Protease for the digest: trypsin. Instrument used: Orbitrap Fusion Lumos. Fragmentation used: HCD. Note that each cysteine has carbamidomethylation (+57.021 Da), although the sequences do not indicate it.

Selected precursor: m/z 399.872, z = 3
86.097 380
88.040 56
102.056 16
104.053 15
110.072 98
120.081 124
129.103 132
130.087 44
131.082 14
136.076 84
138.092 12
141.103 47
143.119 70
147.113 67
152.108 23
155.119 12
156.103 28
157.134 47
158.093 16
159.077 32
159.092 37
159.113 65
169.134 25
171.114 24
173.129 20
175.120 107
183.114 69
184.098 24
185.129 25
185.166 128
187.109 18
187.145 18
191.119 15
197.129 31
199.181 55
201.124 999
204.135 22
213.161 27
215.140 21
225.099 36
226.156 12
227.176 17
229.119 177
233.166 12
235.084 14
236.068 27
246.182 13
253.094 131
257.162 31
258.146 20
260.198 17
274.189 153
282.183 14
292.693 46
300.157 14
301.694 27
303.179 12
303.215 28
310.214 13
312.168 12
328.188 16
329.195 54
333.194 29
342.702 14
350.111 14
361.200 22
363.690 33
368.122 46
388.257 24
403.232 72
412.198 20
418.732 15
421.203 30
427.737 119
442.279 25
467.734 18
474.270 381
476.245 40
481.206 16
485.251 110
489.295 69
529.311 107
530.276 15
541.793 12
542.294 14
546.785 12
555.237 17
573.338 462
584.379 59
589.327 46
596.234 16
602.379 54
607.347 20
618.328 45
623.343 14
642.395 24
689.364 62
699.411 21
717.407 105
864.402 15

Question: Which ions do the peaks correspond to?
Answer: 86.097 imm(L/I) | 88.040 a1 | 110.072 imm(H) | 129.103 y1-H2O | 130.087 y1-NH3 | 147.113 y1 | 159.092 imm(W) | 201.124 a2 | 225.099 int(DH-CO) | 229.119 b2 | 253.094 int(DH) | 301.694 y4^2 | 303.215 y2 | 368.122 int(DHD) | 418.732 y6-H2O^2 | 427.737 y6^2 | 476.245 y7-H2O^2 | 481.206 b4 | 485.251 y7^2 | 489.295 y3 | 541.793 y8^2 | 542.294 y8^2 isotope | 596.234 b5 | 602.379 y4 | 717.407 y5

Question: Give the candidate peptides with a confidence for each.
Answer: DLDHDLWRK
Probability: 0.99

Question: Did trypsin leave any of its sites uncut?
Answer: Count: 1. Location: after R8.

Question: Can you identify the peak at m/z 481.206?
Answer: m/z 481.206: b4, the first 4 residues (DLDH), charge 1+.

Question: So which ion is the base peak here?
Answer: m/z 201.124 is assigned as a2, that is, the first 2 residues (DL), charge 1+, minus CO.

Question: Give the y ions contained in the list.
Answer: y1, y2, y3, y4, y5, y6, y7 and y8.